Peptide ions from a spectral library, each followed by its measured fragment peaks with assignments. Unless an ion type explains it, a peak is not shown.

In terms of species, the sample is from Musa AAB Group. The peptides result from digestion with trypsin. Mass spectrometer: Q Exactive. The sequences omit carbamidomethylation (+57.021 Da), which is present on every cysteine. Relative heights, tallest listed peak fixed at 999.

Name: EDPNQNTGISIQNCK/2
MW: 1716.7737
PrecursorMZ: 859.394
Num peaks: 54
129.102 61 y1-H2O
130.087 42 y1-NH3
147.112 75 y1
184.108 56 PN-CO internal
212.102 395 PN internal
227.065 33 b2-H2O
243.108 82 NQ internal
245.076 62 b2
275.079 37 NC internal
307.143 270 y2
324.119 34 b3-H2O
340.161 418 PNQ internal
404.160 87 y3-NH3
421.186 418 y3
438.160 104 b4-H2O
454.207 178 PNQN internal
455.187 142 DPNQ internal
456.172 61 b4
531.234 107 y4-H2O
532.218 191 y4-NH3
549.245 446 y4
555.253 66 PNQNT internal
566.219 130 b5-H2O
584.229 121 b5
612.271 27 PNQNTG internal
622.804 29 y11-H2O^2
623.304 38 y11-H2O^2 13C
662.330 203 y5
681.242 60 b6-NH3
688.833 34 y12^2
728.353 115 y13-H2O^2
728.846 392 y13-NH3^2
732.336 67 y6-NH3
737.358 999 y13^2
749.360 955 y6
781.309 93 b7-H2O
799.320 75 b7
839.321 36 b8-NH3
850.877 40 precursor-NH3^2
851.380 49 precursor-NH3^2 13C
862.442 139 y7
902.442 37 y8-NH3
919.464 576 y8
951.413 28 b9-H2O
952.396 61 b9-NH3
969.426 85 b9
1003.483 30 y9-NH3
1020.511 434 y9
1116.544 40 y10-H2O
1117.528 119 y10-NH3
1134.554 452 y10
1245.591 141 y11-NH3
1262.611 113 y11
1376.655 78 y12
Est. probability: 0.99

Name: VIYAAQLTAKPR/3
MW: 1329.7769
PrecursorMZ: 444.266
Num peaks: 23
101.071 196 immonium Q
136.076 999 immonium Y
175.118 343 y1
213.160 222 b2
255.145 57 y2-NH3
271.140 136 AAQ internal
272.171 213 y2
301.188 33 TAK internal
306.144 74 YAA internal
313.187 90 AQL internal
348.191 32 IYA internal
398.241 80 y7-H2O^2
398.740 86 y7-NH3^2
400.265 87 y3
419.229 55 IYAA internal
471.303 136 y4
478.287 215 y9^2
559.819 305 y10^2
572.351 408 y5
685.439 304 y6
796.460 30 y7-NH3
813.495 129 y7
884.530 155 y8
Est. probability: 0.99

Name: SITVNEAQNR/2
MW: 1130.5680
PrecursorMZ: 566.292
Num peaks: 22
86.095 140 immonium L/I
87.056 35 immonium N
101.071 13 immonium Q
173.128 999 a2
175.120 71 y1
183.112 12 b2-H2O
201.123 428 b2
215.138 10 IT internal
244.092 39 NE internal
284.160 193 b3-H2O
289.161 32 y2
302.170 162 b3
315.165 27 TVN internal
383.229 59 b4-H2O
417.220 44 y3
488.257 177 y4
617.301 110 y5
714.314 44 y6-NH3
731.342 470 y6
830.409 163 y7
914.439 11 y8-NH3
931.458 287 y8
Est. probability: 0.99

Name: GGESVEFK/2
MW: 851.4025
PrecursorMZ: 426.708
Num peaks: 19
60.045 112 immonium S
72.081 999 immonium V
102.055 685 immonium E
115.050 476 b2
120.081 927 immonium F
129.102 787 y1-H2O
130.085 259 y1-NH3
147.112 428 y1
216.098 84 a3
294.182 277 y2
298.138 22 ESV-H2O internal
316.149 26 ESV internal
389.189 25 y7-H2O^2
405.213 111 y3-H2O
423.223 100 y3
522.285 50 y4
609.325 219 y5
720.349 34 y6-H2O
738.364 37 y6
Est. probability: 0.99